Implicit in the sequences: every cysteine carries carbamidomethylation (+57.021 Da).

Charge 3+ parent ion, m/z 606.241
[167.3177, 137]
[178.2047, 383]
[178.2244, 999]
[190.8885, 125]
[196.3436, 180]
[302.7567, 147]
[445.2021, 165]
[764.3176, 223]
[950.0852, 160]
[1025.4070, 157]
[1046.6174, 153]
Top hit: CEDCGMNVHHK[GG]CR [0.60]
Precursor neutral mass: 1815.701 Da
Assignments: {"764.3176": "y11^2"}

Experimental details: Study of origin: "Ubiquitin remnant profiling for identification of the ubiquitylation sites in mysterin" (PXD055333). The sample originates from Homo sapiens. Experimental condition: strain: HEK293T; material: cells; extract: K-ε-GG ubiquitin remnant peptide enrichment. The peptides come from proteins digested with trypsin. Fragment spectra were generated by HCD and measured on Orbitrap Fusion Lumos.